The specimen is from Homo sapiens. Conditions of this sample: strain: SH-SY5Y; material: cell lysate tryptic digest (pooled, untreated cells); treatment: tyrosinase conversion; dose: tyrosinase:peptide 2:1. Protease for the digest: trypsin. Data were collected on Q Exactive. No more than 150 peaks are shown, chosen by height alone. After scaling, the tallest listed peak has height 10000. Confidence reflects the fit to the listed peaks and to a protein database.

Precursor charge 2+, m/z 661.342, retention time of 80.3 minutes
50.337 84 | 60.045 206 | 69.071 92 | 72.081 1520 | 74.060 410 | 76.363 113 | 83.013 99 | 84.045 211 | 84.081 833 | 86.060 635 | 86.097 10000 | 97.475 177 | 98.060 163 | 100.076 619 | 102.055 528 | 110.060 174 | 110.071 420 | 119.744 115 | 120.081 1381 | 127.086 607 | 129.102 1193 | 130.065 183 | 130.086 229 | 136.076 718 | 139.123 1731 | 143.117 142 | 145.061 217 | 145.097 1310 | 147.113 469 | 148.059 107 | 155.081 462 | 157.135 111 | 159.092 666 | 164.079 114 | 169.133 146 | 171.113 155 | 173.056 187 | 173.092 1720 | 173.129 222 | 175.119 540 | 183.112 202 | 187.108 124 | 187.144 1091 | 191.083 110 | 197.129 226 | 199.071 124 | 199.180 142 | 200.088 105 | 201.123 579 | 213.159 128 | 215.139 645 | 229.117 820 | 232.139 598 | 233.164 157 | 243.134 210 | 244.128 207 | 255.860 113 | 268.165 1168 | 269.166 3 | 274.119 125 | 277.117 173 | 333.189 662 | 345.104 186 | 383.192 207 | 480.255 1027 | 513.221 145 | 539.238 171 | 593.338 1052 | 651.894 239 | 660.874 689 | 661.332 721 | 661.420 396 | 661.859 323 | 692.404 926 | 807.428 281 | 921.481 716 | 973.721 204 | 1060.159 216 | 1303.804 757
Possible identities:
  ATLDGGDVLFTGR | 99%
Mods: none
Chemical formula: C57H92N16O20
Theoretical neutral mass: 1320.6674 Da
Intensity explained: 62%
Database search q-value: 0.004
Species: Homo sapiens
Precursor neutral mass: 1320.669 Da
Residues whose order the peaks leave open: A1-T2, L3-D4
Assigned peaks: 72.08: V immonium; 74.06: T immonium; 86.10: L/I immonium; 120.08: F immonium; 145.06: internal DG-CO; 145.10: a2; 155.08: b2-H2O; 173.06: internal DG; 173.09: b2; 175.12: y1; 187.14: internal TL-CO; 197.13: internal TL-H2O; 201.12: internal LD-CO; 213.16: internal VL; 215.14: internal TL; 229.12: internal LD; 232.14: y2; 268.17: b3-H2O; 269.17: b3-H2O M+1; 333.19: y3; 345.10: internal DGGD; 383.19: b4-H2O; 480.26: y4; 593.34: y5; 692.40: y6; 807.43: y7; 921.48: y9